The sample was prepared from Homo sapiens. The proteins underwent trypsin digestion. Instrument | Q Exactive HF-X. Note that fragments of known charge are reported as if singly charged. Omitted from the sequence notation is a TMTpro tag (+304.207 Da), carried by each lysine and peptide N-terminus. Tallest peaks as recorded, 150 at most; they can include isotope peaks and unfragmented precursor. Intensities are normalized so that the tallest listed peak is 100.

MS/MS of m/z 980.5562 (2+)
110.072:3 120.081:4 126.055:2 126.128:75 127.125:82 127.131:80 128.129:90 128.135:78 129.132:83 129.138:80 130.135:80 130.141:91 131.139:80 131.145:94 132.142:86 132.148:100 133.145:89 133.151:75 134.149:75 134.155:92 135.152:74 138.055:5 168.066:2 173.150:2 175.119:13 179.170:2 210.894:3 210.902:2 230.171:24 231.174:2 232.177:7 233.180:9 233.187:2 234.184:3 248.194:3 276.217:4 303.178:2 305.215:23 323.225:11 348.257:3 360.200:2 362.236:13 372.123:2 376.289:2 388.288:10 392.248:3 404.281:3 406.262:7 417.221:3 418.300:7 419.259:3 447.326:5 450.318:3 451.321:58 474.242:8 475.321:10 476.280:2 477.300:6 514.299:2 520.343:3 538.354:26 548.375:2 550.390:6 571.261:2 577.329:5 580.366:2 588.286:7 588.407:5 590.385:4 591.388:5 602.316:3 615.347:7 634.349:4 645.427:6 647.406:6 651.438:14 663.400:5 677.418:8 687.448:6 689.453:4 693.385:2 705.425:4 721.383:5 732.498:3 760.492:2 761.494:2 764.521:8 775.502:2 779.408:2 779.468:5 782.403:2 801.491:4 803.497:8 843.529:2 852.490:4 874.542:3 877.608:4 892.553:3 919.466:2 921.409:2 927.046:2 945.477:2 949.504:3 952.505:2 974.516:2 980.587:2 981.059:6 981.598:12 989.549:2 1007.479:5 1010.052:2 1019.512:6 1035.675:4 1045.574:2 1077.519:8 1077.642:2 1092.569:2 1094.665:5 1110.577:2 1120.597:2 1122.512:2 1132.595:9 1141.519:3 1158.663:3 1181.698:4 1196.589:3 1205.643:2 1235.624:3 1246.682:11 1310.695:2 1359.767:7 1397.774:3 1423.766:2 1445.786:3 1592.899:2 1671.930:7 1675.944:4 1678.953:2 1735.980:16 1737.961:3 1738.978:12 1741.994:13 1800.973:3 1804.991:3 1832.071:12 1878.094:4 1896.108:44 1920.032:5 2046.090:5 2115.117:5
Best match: GGGTGSGM[Oxidation]GTLLISK (prob. 0.75); alternatively GGGTGSGM[Oxidation]GTLLLSK (prob. 0.20)
Observed mass: 1959.098 Da
Matched peaks under the best match: y1 (451.321) | y2 (538.354) | y3 (651.438) | y4 (764.521) | y5 (877.608) | y7 (1035.675) | b1 (362.236) | b2 (419.259) | b3 (476.280) | b4 (577.329) | b5 (634.349) | b6 (721.383) | b11 (1196.589) | y2-H2O (520.343) | b10-CH4SO (1019.512) | b11-CH4SO (1132.595) | b14-CH4SO (1445.786) | a6 (693.385) | whole tag (305.215) | reporter (126.128) | reporter (127.125) | reporter (127.131) | reporter (128.129) | reporter (128.135) | reporter (129.132) | reporter (129.138) | reporter (130.135) | reporter (130.141) | reporter (131.139) | reporter (131.145) | reporter (132.142) | reporter (132.148) | reporter (133.145) | reporter (133.151) | reporter (134.149) | reporter (134.155) | reporter (135.152)